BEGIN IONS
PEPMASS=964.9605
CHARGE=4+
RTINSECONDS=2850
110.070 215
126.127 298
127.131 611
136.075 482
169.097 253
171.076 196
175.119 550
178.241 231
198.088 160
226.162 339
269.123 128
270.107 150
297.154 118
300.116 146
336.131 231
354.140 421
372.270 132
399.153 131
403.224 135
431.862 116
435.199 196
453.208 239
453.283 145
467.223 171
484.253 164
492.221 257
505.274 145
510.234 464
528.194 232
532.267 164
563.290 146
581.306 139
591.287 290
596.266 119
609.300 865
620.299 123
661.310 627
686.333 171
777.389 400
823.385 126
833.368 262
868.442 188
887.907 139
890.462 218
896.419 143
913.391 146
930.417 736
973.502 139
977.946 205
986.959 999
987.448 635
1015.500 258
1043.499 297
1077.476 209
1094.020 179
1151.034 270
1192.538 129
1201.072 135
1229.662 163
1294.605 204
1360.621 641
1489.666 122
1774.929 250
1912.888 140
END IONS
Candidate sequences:
- ESHVGVPALTSTDYVNTIPTEREPWFPGDEEVER (confidence 99%)
Formula: C170H254N44O59 | Monoisotopic mass: 3855.8228 Da | Precursor error: -2.6 ppm | Intensity explained: 67% | Bond coverage: 22 of 33 | Protein: Pyruvate dehydrogenase E1 component (aceE, A0AA45LD23) | Organism: Actinosynnema pretiosum | Measured neutral mass: 3855.813 Da
Fragment ions:
m/z 110.07: immonium H
m/z 136.08: immonium Y
m/z 169.10: int PA
m/z 175.12: y1
m/z 270.11: int PGD
m/z 336.13: b3-H2O
m/z 354.14: b3
m/z 399.15: int PGDE
m/z 403.22: y3
m/z 435.20: b4-H2O
m/z 453.21: b4
m/z 484.25: int PTER
m/z 492.22: b5-H2O
m/z 510.23: b5
m/z 528.19: int PGDEE
m/z 532.27: y4
m/z 581.31: b12-H2O^2
m/z 591.29: b6-H2O
m/z 609.30: b6
m/z 661.31: y5
m/z 777.39: b8
m/z 823.39: y13^2
m/z 833.37: y7
m/z 887.91: y14^2
m/z 890.46: b9
m/z 913.39: y8-NH3
m/z 930.42: y8
m/z 973.50: b10-H2O
m/z 977.95: y16-H2O^2
m/z 986.96: y16^2
m/z 1043.50: y17^2
m/z 1077.48: y9
m/z 1094.02: y18^2
m/z 1151.03: y19^2
m/z 1294.61: b13
m/z 1360.62: y11
m/z 1489.67: y12

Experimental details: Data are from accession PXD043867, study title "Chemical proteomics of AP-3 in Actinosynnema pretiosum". Taxonomy: Actinosynnema pretiosum. Experimental condition: strain: ATCC 31280; material: mycelium cell lysate; genotype: wild type; extract: photoaffinity probe pull-down, streptavidin enrichment; tmt mix: dead-YNE control probe (126) and QG-YNE AP-3 probe (127). Enzyme used for proteolysis: trypsin. The spectra come from Orbitrap Fusion Lumos, and fragmentation was by HCD.